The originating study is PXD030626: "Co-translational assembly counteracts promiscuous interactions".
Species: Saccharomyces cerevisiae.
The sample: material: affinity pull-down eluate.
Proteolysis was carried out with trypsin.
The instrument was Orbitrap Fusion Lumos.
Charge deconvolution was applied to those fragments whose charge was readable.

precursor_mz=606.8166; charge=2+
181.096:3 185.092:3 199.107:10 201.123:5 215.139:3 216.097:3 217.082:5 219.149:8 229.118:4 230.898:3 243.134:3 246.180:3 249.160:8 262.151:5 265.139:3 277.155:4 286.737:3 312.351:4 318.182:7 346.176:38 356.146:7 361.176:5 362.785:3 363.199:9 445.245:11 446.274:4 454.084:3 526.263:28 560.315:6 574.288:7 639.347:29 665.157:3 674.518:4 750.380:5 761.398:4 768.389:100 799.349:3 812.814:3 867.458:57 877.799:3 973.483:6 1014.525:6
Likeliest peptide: [Formyl]-VAFVELYTSR
P(correct): 0.90
Not ruled out: none
PTMs: formylation on the N-terminus; Formula: C56H85N13O17; Mass error: +0.0 ppm; Matched intensity: 79%; Bond coverage: 7 of 9; Neutral mass: 1211.619 Da
Assigned peaks:
181.096,b2-H2O
199.107,b2
201.123,int(VE-CO)
215.139,int(EL-CO)
229.118,int(VE)
243.134,int(EL)
249.160,int(LY-CO)
262.151,y2
277.155,int(LY)
318.182,a3
346.176,b3
363.199,y3
445.245,b4
526.263,y4
574.288,b5
639.347,y5
750.380,y6-H2O
768.389,y6
867.458,y7
1014.525,y8